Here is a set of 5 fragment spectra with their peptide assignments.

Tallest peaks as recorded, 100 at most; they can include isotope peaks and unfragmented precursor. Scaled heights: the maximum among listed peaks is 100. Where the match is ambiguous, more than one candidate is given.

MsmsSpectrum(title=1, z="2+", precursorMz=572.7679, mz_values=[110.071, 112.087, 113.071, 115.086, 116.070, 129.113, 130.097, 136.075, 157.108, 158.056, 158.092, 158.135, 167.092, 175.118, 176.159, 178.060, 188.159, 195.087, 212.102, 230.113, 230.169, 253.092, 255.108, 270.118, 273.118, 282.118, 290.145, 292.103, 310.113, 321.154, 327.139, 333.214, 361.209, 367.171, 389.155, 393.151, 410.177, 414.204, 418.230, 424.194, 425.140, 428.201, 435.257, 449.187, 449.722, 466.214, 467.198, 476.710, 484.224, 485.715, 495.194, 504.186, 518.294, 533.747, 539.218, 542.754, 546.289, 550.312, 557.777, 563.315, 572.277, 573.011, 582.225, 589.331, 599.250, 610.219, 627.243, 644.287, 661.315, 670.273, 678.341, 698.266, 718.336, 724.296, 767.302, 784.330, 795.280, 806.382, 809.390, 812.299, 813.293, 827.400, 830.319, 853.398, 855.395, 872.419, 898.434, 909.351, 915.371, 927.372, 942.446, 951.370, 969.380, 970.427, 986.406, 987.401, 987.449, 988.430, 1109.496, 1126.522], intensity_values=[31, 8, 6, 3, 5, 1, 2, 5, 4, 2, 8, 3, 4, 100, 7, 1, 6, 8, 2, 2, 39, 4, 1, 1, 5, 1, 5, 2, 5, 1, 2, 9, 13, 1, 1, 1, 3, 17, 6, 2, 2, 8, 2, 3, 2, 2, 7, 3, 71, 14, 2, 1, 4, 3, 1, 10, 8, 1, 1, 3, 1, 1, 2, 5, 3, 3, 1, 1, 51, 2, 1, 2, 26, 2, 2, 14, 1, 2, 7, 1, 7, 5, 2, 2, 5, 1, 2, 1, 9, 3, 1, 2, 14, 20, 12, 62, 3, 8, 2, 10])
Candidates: {"[TMT6plex]-MGQDGHDR": "99%"}
Elemental formula: C42[13C]4H74N15[15N]O16S; Source protein: methylmalonyl-CoA mutase (NEMVEDRAFT_v1g238314, A7RHJ6)
Labelled peaks:
175.118: y1
484.224: y4
661.315: b4
230.169: whole tag
110.071: H immonium
718.336: b5
970.427: b7
784.330: y7
485.715: b7 2+
361.209: b1
333.214: a1
158.092: y1-NH3
112.087: R-NH3 immonium
546.289: b3
428.201: b6 2+
195.087: int GH
467.198: y4-NH3
418.230: b2
855.395: b6
273.118: y2-NH3
290.145: y2
827.400: a6
310.113: int DGH
167.092: int GH-CO
518.294: a3
253.092: int HD
157.108: y1-H2O
410.177: y3-NH3
476.710: b7-H2O 2+
599.250: y5
767.302: y7-NH3
582.225: y5-NH3
425.140: int DGHD
466.214: y4-H2O
644.287: b4-NH3
129.113: R immonium

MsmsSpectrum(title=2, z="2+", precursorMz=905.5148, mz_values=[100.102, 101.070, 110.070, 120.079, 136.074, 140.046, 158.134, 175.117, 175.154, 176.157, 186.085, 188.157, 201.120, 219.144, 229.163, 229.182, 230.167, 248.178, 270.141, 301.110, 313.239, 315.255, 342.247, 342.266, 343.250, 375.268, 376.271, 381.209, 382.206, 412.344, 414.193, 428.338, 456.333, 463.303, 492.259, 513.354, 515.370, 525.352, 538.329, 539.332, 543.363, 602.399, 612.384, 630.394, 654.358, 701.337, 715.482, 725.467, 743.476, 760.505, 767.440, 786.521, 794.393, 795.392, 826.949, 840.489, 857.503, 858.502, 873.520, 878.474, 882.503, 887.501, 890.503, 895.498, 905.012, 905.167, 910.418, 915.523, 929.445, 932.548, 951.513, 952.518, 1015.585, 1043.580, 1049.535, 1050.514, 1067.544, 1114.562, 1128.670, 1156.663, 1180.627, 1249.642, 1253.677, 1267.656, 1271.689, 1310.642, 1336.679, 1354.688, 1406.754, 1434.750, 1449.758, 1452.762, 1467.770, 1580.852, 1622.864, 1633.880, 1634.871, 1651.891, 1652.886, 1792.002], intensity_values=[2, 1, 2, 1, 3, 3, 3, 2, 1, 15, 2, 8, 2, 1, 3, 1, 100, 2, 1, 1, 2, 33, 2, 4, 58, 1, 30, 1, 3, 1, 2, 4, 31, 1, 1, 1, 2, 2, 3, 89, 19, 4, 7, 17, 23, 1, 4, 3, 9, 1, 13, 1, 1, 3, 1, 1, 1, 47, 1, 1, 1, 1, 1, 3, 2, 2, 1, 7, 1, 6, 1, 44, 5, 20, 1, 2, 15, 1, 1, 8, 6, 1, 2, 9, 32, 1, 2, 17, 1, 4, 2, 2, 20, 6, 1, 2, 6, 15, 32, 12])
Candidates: {"[TMT6plex]-ILSSLDGQIDYK[TMT6plex]": "99%"}
Elemental formula: C76[13C]8H138N16[15N]2O25
Labelled peaks:
230.167: whole tag
539.332: y2
343.250: b1
858.502: b6
952.518: y6
315.255: a1
1271.689: b10
456.333: b2
376.271: y1
654.358: y3
1043.580: b8
1467.770: y11
543.363: b3
630.394: b4
1354.688: y10
1067.544: y7
767.440: y4
1267.656: y9
743.476: b5
1156.663: b9
612.384: b4-H2O
915.523: b7
1180.627: y8
1015.585: a8
428.338: a2
1434.750: b11
715.482: a5
602.399: a4
725.467: b5-H2O
895.498: y5
136.074: Y immonium
515.370: a3
1449.758: y11-H2O
1253.677: b10-H2O
186.085: int GQ
525.352: b3-H2O
1336.679: y10-H2O
201.120: int LS
414.193: int LDGQ
1050.514: y7-NH3
840.489: b6-H2O
1128.670: a9
301.110: int DGQ
1406.754: a11
1049.535: y7-H2O
878.474: y5-NH3
1249.642: y9-H2O
101.070: Q immonium

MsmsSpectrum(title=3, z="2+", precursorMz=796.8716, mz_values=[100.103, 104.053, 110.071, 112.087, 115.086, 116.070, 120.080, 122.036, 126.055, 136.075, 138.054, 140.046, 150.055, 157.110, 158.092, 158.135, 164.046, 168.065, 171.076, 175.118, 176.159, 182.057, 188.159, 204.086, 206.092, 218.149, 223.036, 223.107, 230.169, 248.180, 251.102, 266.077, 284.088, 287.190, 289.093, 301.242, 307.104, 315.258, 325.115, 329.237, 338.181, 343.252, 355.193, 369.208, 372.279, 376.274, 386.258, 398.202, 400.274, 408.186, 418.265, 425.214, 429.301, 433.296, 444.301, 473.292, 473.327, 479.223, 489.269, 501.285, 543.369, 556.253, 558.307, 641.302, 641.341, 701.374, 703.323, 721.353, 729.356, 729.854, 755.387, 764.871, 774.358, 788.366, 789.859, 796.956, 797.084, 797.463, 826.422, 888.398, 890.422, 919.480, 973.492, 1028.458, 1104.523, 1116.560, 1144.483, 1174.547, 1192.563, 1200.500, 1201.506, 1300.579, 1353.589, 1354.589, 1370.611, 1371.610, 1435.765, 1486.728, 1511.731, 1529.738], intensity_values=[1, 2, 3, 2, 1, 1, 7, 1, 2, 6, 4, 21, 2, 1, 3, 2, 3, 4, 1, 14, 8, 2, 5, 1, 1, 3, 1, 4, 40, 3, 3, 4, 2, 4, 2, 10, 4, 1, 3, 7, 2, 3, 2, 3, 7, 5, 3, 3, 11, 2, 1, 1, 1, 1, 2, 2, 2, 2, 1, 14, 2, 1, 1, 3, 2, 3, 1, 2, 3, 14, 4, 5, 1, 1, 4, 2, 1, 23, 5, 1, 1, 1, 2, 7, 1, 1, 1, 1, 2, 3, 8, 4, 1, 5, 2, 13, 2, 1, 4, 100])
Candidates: {"[TMT6plex]-VGDGM[Oxidation]NAFMSYR": "99%"}
Elemental formula: C65[13C]4H106N17[15N]O21S2; Source protein: Sorting nexin-2 (NEMVEDRAFT_v1g134716, A7SW17)
Labelled peaks:
230.169: whole tag
175.118: y1
501.285: b3
301.242: a1
120.080: F immonium
1028.458: y9-CH4SO
329.237: b1
136.075: Y immonium
826.422: b7-CH4SO
764.871: prec-CH4SO 2+
755.387: b6-CH4SO
158.092: y1-NH3
386.258: b2
1200.500: y11-CH4SO
408.186: y3-NH3
104.053: M immonium
338.181: y2
973.492: b8-CH4SO
112.087: R-NH3 immonium
473.292: a3
641.341: b5-CH4SO
890.422: b7
558.307: b4
774.358: y6
888.398: y7
556.253: y4
425.214: y3
1104.523: b9-CH4SO
157.110: y1-H2O
703.323: y5

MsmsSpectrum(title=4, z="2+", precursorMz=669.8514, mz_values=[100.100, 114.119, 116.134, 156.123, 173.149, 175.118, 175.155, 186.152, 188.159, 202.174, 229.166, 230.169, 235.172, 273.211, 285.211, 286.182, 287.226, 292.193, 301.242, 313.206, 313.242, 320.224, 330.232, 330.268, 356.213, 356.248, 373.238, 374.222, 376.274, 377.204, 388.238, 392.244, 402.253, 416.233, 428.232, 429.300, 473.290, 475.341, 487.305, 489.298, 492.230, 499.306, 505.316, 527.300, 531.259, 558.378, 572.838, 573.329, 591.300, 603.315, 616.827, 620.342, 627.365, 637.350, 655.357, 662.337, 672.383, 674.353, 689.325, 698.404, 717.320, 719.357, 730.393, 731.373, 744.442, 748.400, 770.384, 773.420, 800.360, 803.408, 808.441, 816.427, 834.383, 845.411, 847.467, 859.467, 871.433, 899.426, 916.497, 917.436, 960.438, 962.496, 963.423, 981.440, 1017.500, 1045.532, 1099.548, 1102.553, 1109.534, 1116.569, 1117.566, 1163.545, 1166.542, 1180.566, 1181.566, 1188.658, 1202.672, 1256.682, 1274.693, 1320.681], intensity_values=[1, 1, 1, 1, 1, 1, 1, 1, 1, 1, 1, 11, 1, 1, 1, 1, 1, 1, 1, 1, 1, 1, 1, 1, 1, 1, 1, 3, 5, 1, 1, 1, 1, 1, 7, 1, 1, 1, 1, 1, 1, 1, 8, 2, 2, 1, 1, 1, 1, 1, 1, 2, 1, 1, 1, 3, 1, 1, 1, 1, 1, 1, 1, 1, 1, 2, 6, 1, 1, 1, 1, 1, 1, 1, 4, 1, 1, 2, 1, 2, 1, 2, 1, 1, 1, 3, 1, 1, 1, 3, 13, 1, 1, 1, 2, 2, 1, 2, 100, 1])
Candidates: {"[TMT6plex]-M[Oxidation]DVQDEK[TMT6plex]": "90%"}
Elemental formula: C50[13C]8H97N11[15N]2O20S; Source protein: Spectrin beta chain (NEMVEDRAFT_v1g165235, A7S1C0)
Labelled peaks:
230.169: whole tag
505.316: y2
428.232: b2-CH4SO
770.384: b5-CH4SO
376.274: y1
847.467: y5
962.496: y6
748.400: y4
620.342: y3
899.426: b6-CH4SO
527.300: b3-CH4SO
655.357: b4-CH4SO
492.230: b2
834.383: b5
377.204: b1
591.300: b3
487.305: y2-H2O
731.373: y4-NH3
730.393: y4-H2O
719.357: b4
963.423: b6
603.315: y3-NH3

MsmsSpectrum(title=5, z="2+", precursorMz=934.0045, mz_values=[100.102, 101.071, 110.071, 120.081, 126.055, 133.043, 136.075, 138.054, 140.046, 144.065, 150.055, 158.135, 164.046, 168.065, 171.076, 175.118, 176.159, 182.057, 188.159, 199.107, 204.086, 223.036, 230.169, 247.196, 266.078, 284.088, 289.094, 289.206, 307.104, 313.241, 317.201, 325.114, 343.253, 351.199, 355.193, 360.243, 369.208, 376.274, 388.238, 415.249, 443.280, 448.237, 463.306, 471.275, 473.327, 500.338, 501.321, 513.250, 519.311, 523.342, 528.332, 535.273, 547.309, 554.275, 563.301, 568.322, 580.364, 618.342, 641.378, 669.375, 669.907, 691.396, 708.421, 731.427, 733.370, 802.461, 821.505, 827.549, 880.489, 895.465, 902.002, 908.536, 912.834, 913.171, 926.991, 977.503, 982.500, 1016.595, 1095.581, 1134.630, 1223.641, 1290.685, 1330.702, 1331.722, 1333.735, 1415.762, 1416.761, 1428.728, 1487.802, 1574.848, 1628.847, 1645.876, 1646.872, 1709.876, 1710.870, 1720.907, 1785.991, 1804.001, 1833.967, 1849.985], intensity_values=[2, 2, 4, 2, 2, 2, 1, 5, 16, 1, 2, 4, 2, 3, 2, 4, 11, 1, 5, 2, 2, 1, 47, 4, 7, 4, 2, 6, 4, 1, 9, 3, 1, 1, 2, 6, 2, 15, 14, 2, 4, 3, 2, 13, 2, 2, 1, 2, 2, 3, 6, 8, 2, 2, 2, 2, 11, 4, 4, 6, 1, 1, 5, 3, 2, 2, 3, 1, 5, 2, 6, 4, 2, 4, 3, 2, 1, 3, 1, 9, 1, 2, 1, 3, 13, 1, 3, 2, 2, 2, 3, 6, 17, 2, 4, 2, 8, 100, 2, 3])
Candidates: {"[TMT6plex]-SAM[Oxidation]PTPESLQGFK[TMT6plex]": "99%"}
Elemental formula: C77[13C]8H137N17[15N]2O25S; Source protein: E1 ubiquitin-activating enzyme (NEMVEDRAFT_v1g129964, A7SSG6)
Labelled peaks:
230.169: whole tag
376.274: y1
388.238: b2
471.275: b3-CH4SO
580.364: y3
1134.630: y8
317.201: b1
535.273: b3
669.375: b5-CH4SO
289.206: a1
360.243: a2
902.002: prec-CH4SO 2+
708.421: y4
618.342: y9 2+
908.536: y6
523.342: y2
821.505: y5
101.071: Q immonium
733.370: b5
120.081: F immonium
895.465: b7-CH4SO
1223.641: b10-CH4SO
1095.581: b9-CH4SO
691.396: y4-NH3
1415.762: y11-CH4SO
982.500: b8-CH4SO

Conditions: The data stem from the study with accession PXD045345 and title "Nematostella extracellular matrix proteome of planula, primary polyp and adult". Sample from Nematostella vectensis. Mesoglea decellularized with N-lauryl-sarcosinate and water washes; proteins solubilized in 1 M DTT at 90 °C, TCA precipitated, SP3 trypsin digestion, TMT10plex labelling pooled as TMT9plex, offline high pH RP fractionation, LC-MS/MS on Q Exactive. Digestion protease: trypsin. What were the spectra measured on? Q Exactive.